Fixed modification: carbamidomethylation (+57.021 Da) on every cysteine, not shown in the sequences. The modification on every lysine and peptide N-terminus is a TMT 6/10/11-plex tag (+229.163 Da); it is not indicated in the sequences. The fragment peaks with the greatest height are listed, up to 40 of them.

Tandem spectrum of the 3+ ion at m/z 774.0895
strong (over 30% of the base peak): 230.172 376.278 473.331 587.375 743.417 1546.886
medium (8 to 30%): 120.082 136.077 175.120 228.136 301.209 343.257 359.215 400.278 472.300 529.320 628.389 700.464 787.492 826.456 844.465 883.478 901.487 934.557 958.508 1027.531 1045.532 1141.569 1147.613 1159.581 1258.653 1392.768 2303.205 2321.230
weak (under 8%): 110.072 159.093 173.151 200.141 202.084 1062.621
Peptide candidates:
  EIGVDTGGSNVQFSINPK, confident
Chemical formula: C96[13C]8H168N24[15N]2O33; Theoretical neutral mass: 2319.2476 Da; Bond coverage: 17 of 17; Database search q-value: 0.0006; Observed mass: 2319.247 Da
Labelled peaks: 376.278: y1; 473.331: y2; 587.375: y3; 700.464: y4; 787.492: y5; 934.557: y6; 1062.621: y7; 359.215: b1; 472.300: b2; 529.320: b3; 628.389: b4; 743.417: b5; 844.465: b6; 901.487: b7; 958.508: b8; 1045.532: b9; 1159.581: b10; 1258.653: b11; 826.456: b6-H2O; 883.478: b7-H2O; 1027.531: b9-H2O; 1141.569: b10-H2O; 200.141: internal VQ-CO; 202.084: internal SN; 228.136: internal VQ; 120.082: Imm-F; 230.172: cleaved tag

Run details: Taxon: Cupriavidus necator H16. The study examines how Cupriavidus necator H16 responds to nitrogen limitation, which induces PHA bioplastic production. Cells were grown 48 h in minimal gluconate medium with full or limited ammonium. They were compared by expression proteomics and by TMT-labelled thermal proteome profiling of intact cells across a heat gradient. Sample details: strain: H16; material: cells. Digest: trypsin. Analysis was carried out on Q Exactive. Note that fragments of known charge are reported as if singly charged.